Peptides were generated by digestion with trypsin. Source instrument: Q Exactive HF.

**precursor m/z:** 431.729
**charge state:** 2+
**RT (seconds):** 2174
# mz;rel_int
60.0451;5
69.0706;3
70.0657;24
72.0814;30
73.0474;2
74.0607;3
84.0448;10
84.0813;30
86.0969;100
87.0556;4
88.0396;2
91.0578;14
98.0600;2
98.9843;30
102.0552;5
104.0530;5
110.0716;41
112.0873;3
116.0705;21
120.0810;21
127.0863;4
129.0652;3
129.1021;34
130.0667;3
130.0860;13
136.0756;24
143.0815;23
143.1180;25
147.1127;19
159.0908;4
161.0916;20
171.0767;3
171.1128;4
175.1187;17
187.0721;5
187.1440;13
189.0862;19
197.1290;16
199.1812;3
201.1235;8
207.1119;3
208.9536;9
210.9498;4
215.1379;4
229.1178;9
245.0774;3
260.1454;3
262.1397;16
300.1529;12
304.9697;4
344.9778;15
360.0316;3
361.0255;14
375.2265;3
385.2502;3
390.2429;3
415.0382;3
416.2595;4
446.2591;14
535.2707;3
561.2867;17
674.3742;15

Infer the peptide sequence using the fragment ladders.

The precursor appears at m/z 431.729 with charge 2+; its neutral mass is 861.443 Da.

Take water plus a proton (19.018) as the start and read the y series from the C-terminus:
y1 147.1127: +128.0949 = K
y2 262.1397: +115.0270 = D
y3 375.2265: +113.0868 = L/I
y4 446.2591: +71.0326 = A
y5 561.2867: +115.0276 = D
y6 674.3742: +113.0875 = L/I
Step from the last y ion to MH+: 188.08 = a gap that fits G + M, or S + T (order open)

That gives [188.08 Da]LDALDK; these steps do not settle the rest. L is written for L/I.

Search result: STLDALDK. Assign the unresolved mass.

ST weighs 188.080, for the gap of 188.08.
Calculated mass 861.444 Da; observed 861.443 Da.

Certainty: 0.98
Fragment ions:
147.11	y1
262.14	y2
375.23	y3
446.26	y4
561.29	y5
674.37	y6
189.09	b2
129.10	y1-18
130.09	y1-17
171.08	b2-18
60.05	a1
161.09	a2
300.15	int. LDA
74.06	Imm-T
84.08	Imm-K-17
86.10	Imm-L/I
88.04	Imm-D